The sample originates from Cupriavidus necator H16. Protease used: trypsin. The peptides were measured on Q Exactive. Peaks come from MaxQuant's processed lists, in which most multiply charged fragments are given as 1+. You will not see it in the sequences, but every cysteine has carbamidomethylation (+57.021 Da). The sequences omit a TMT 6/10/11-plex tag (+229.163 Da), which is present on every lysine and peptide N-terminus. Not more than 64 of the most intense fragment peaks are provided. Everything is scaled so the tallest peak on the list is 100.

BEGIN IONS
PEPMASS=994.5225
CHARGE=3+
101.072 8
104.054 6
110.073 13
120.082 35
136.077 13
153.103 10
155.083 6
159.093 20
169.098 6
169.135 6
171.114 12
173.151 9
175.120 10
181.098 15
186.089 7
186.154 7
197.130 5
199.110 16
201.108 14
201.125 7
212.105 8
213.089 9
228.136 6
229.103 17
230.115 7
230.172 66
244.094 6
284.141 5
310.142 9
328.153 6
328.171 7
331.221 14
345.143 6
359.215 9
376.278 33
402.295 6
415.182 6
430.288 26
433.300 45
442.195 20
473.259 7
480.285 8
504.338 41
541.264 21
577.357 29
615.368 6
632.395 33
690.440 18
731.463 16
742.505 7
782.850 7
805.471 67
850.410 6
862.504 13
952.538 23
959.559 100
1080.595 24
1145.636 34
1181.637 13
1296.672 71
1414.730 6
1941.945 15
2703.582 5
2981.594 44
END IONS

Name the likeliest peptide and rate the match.
1. TVFLDFQTDPTENVWPMVQAGK [99%]

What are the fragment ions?
376.278 -> y1 | 433.300 -> y2 | 504.338 -> y3 | 632.395 -> y4 | 731.463 -> y5 | 862.504 -> y6 | 959.559 -> y7 | 480.285 -> y7^2+ | 1145.636 -> y8 | 331.221 -> b1 | 430.288 -> b2 | 577.357 -> b3 | 690.440 -> b4 | 805.471 -> b5 | 952.538 -> b6 | 1080.595 -> b7 | 1181.637 -> b8 | 1296.672 -> b9 | 615.368 -> y4-NH3 | 402.295 -> a2 | 171.114 -> int(PT-CO) | 181.098 -> int(PT-H2O) | 199.110 -> int(PT) | 201.108 -> int(PM-CO) | 212.105 -> int(QT-H2O) | 213.089 -> int(DP) | 228.136 -> int(VQ) | 229.103 -> int(PM) | 230.115 -> int(QT) | 244.094 -> int(EN) | 284.141 -> int(WP) | 310.142 -> int(PTE-H2O) | 328.153 -> int(PTE) | 328.171 -> int(PMV) | 345.143 -> int(QTD) | 415.182 -> int(WPM) | 442.195 -> int(QTDP) | 541.264 -> int(PTENV) | 101.072 -> imm Q | 104.054 -> imm M | 120.082 -> imm F | 159.093 -> imm W | 230.172 -> whole tag

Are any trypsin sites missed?
Missed cleavages: none.

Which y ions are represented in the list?
y1, y2, y3, y4, y5, y6, y7 and y8.

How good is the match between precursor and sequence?
The deviation from the calculated m/z of 994.5210 is +1.6 ppm.